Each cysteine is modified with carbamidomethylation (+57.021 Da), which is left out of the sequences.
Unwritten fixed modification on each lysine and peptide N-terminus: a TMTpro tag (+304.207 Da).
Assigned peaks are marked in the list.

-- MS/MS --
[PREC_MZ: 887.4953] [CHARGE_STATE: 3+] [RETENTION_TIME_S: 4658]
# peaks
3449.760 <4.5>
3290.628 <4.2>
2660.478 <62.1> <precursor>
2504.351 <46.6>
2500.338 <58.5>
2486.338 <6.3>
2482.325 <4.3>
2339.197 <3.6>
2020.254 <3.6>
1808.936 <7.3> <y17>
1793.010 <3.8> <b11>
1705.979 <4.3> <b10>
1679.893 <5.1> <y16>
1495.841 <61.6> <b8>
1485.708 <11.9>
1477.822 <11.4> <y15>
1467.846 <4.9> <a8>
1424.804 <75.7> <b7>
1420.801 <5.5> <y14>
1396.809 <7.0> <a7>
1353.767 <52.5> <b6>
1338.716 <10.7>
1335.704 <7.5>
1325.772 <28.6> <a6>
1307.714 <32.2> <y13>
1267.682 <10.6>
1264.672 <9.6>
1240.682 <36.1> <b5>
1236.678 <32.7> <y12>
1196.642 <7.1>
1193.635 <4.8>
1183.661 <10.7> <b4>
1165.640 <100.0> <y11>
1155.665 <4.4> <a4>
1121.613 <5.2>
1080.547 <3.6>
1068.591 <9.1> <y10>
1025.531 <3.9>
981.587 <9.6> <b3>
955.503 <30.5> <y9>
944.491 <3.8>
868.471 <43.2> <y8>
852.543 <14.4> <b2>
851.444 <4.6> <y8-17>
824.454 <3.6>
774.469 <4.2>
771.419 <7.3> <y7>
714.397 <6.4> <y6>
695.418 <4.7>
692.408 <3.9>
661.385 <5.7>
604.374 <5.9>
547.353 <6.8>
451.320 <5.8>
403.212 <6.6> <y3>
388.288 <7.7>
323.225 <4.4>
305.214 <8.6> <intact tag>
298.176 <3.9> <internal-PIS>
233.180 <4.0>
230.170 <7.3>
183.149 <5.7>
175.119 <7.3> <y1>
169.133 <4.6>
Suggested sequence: KDEW[Oxidation]GLAAPISPGPLTPMR
Estimated confidence: fairly high
Molecular formula: C108[13C]14H196N26[15N]4O33S
Calculated mass: 2659.4653 Da
Explained intensity: 71%
Cleavages seen: 14 of 18
Organism: Rattus norvegicus
Precursor neutral mass: 2659.464 Da
Order not fixed by the main ion series: K1-D2, P14-T16, P17-M18

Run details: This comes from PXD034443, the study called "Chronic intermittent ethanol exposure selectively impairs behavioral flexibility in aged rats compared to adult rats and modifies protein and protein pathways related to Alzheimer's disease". The sample was prepared from Rattus norvegicus. The sample: material: hippocampus; time: aged (70 weeks old at start); tmt mix: ethanol gavage and water gavage rats; fraction: 10. Proteolysis: trypsin. Measured on Q Exactive HF.